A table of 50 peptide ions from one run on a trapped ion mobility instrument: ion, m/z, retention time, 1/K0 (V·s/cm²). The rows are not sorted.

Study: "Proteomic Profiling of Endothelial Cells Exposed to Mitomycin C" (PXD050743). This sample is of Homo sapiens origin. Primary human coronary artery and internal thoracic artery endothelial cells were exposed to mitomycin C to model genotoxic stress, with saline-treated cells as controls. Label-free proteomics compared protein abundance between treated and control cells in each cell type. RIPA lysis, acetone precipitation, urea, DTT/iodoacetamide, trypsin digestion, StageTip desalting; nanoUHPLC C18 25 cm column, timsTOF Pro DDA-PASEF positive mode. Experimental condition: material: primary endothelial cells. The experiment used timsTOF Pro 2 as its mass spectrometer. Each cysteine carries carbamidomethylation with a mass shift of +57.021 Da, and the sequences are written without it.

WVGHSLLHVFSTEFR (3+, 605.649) RT 46.3 min; 1/K0 = 0.857
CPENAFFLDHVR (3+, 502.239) RT 31.0 min; 1/K0 = 0.797
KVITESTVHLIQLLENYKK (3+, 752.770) RT 46.0 min; 1/K0 = 1.006
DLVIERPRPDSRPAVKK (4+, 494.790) RT 12.3 min; 1/K0 = 0.819
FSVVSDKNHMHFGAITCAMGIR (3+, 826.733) RT 37.8 min; 1/K0 = 0.993
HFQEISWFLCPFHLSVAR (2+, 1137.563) RT 59.1 min; 1/K0 = 1.329
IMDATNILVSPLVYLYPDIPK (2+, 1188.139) RT 63.5 min; 1/K0 = 1.375
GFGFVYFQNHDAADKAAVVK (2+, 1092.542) RT 35.2 min; 1/K0 = 1.298
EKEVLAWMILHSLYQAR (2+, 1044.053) RT 58.5 min; 1/K0 = 1.308
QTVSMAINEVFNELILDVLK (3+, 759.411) RT 64.4 min; 1/K0 = 0.967
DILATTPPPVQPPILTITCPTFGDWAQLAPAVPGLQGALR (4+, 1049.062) RT 63.9 min; 1/K0 = 1.168
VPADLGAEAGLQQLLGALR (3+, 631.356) RT 61.6 min; 1/K0 = 0.913
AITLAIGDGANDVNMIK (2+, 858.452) RT 44.8 min; 1/K0 = 1.187
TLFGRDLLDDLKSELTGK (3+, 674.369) RT 58.5 min; 1/K0 = 0.917
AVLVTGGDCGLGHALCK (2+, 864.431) RT 26.4 min; 1/K0 = 1.186
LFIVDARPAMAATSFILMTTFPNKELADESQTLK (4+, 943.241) RT 62.2 min; 1/K0 = 1.184
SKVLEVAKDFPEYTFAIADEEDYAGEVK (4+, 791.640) RT 52.2 min; 1/K0 = 1.073
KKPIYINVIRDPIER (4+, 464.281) RT 25.3 min; 1/K0 = 0.791
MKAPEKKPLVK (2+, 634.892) RT 6.9 min; 1/K0 = 0.954
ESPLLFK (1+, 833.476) RT 18.6 min; 1/K0 = 1.098
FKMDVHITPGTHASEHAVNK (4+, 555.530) RT 16.3 min; 1/K0 = 0.878
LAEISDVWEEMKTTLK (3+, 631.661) RT 53.8 min; 1/K0 = 0.878
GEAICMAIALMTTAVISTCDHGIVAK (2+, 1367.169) RT 63.2 min; 1/K0 = 1.534
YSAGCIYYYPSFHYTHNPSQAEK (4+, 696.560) RT 29.1 min; 1/K0 = 0.922
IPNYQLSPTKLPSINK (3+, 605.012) RT 34.2 min; 1/K0 = 0.793
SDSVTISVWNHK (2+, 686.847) RT 23.3 min; 1/K0 = 0.994
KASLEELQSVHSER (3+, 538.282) RT 12.8 min; 1/K0 = 0.872
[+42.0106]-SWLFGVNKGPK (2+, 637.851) RT 47.7 min; 1/K0 = 0.988
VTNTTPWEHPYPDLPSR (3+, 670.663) RT 30.7 min; 1/K0 = 0.982
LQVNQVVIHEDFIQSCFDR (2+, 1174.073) RT 46.8 min; 1/K0 = 1.342
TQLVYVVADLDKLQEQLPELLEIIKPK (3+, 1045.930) RT 63.9 min; 1/K0 = 1.268
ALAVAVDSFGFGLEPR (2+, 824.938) RT 55.2 min; 1/K0 = 1.177
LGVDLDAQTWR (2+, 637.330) RT 36.3 min; 1/K0 = 0.951
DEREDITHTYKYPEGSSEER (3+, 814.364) RT 13.3 min; 1/K0 = 0.927
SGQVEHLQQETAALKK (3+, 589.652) RT 13.6 min; 1/K0 = 0.866
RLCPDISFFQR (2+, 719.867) RT 36.8 min; 1/K0 = 1.020
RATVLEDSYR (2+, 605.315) RT 11.5 min; 1/K0 = 0.939
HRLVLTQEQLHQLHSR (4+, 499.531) RT 13.7 min; 1/K0 = 0.817
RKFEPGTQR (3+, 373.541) RT 6.1 min; 1/K0 = 0.720
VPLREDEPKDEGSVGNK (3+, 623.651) RT 9.1 min; 1/K0 = 0.889
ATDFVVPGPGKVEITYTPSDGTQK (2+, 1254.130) RT 39.0 min; 1/K0 = 1.311
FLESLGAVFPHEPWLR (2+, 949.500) RT 57.4 min; 1/K0 = 1.243
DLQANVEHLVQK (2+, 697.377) RT 29.7 min; 1/K0 = 1.037
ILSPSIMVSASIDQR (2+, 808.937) RT 44.3 min; 1/K0 = 1.085
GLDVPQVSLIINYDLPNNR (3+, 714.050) RT 58.1 min; 1/K0 = 0.959
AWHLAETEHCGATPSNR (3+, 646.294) RT 12.8 min; 1/K0 = 0.876
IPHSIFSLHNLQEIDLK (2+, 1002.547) RT 46.5 min; 1/K0 = 1.273
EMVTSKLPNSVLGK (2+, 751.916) RT 26.5 min; 1/K0 = 1.048
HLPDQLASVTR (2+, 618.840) RT 19.6 min; 1/K0 = 0.943
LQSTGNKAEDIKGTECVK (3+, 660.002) RT 9.0 min; 1/K0 = 0.945